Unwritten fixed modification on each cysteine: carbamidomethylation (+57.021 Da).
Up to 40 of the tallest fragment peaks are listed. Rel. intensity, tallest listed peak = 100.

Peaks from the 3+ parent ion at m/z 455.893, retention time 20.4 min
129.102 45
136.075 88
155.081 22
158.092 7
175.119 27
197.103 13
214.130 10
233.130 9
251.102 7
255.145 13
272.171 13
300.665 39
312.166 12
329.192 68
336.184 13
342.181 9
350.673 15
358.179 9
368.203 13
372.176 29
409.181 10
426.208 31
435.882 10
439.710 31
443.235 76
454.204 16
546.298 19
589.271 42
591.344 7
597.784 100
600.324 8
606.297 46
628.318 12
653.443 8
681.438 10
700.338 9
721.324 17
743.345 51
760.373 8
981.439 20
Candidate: [Carbamyl]-KGRPYDYNGPR - 99%
Calculated mass: 1364.6585 Da | Backbone bonds with an ion: 8 of 10 | Taxon: Homo sapiens | Precursor neutral mass: 1364.657 Da | Order not fixed by the main ion series: G2-R3, P4-Y5
Assignments: y1 (175.119), y2 (272.171), y3 (329.192), y4 (443.235), y5 (606.297), y6 (721.324), y8 (981.439), y10^2+ (597.784), b6 (760.373), y1-NH3 (158.092), y2-NH3 (255.145), y3-NH3 (312.166), y4-NH3 (426.208), y5-NH3 (589.271), b3-NH3 (368.203), b4-NH3^2+ (233.130), b5-NH3 (628.318), b6-NH3 (743.345), b6-NH3^2+ (372.176), int. GP (155.081), int. GR (214.130), immonium Y (136.075)

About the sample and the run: Species: Homo sapiens. Sample conditions: clinical group: histologically normal; time: fetal; material: testis; extract: basic reversed-phase peptide fractionation; method: basic reversed-phase fractionation, LTQ Orbitrap Elite; fraction: 07. The proteins had been digested by trypsin. The method of fragmentation was HCD.